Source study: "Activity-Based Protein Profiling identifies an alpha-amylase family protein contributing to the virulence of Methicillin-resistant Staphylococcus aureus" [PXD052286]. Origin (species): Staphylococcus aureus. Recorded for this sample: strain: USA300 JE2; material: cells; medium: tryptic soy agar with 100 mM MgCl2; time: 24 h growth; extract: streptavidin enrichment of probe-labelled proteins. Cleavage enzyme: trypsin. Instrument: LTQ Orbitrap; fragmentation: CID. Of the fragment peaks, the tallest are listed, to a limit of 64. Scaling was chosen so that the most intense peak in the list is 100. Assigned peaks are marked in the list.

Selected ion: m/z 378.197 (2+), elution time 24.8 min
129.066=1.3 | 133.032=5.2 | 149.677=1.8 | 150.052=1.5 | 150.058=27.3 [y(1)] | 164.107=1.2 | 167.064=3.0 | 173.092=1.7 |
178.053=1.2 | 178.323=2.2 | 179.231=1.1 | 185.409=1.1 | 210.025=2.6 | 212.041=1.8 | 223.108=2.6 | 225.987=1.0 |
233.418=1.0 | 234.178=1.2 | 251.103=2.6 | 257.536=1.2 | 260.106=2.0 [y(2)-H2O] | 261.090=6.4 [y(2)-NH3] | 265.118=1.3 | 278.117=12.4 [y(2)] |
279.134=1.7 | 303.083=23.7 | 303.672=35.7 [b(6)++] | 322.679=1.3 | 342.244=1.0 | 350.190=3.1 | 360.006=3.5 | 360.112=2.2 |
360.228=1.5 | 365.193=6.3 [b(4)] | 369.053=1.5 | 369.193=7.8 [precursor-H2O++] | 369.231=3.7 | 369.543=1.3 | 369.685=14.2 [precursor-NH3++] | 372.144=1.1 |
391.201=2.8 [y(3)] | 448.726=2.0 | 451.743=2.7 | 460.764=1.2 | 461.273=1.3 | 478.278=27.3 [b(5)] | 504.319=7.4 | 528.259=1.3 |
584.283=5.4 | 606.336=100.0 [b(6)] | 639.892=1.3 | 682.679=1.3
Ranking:
1) HGGILQM - 70%